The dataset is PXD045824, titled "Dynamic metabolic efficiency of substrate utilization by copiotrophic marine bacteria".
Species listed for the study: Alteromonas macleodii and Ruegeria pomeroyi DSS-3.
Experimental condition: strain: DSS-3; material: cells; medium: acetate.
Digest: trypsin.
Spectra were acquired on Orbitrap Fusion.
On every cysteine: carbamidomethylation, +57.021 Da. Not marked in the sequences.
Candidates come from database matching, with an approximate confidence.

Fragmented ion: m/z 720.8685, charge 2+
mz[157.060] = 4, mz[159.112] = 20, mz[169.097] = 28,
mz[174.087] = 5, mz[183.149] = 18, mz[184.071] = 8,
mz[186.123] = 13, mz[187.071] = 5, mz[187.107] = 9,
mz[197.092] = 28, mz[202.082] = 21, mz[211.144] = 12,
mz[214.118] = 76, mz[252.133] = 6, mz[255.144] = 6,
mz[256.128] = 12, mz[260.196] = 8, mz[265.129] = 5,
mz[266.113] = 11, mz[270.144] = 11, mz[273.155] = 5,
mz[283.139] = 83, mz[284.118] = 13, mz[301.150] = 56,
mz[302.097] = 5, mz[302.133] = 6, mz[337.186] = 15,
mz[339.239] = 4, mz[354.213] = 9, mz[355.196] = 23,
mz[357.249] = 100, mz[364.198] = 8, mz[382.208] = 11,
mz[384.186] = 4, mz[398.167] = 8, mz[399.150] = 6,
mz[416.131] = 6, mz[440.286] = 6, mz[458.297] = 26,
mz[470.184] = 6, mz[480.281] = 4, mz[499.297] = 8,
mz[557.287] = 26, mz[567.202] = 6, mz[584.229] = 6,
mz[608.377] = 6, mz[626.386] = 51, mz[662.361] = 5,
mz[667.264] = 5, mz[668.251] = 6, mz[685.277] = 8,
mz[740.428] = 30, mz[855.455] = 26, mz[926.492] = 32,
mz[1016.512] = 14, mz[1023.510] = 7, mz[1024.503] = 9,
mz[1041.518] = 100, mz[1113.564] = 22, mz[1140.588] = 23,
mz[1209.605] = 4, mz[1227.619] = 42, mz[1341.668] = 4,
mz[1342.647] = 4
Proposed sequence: VNSVDADNPATPIK - secure, 99%
PTMs: none; Molecular formula: C61H101N17O23; Error: -2.2 ppm; Cleavages seen: 11 of 13; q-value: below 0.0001; Measured neutral mass: 1439.722 Da; Order not fixed by the main ion series: P9-A10, I13-K14
Marked peaks: {"159.112": "internal-SV-CO", "169.097": "internal-PA", "183.149": "internal-PI-CO", "186.123": "a2", "187.071": "internal-DA", "187.107": "internal-SV", "197.092": "b2-NH3", "211.144": "internal-PI", "214.118": "b2", "252.133": "internal-PAT-H2O", "260.196": "y2", "270.144": "internal-PAT", "273.155": "a3", "283.139": "b3-H2O", "301.150": "b3", "302.097": "internal-DAD", "302.133": "internal-SVD", "339.239": "y3-H2O", "357.249": "y3", "382.208": "b4-H2O", "384.186": "internal-NPAT", "398.167": "internal-ADNP", "440.286": "y4-H2O", "458.297": "y4", "480.281": "internal-PATPI", "608.377": "y6-H2O", "626.386": "y6", "740.428": "y7", "855.455": "y8", "926.492": "y9", "1023.510": "y10-H2O", "1041.518": "y10", "1140.588": "y11", "1209.605": "y12-H2O", "1227.619": "y12", "1341.668": "y13"}
Probable co-eluting peptide: SNQPPEQYPLNR (2+, m/z 721.85): b2 202.082, y4 499.297, y5 662.361, y8 1016.512, y9 1113.564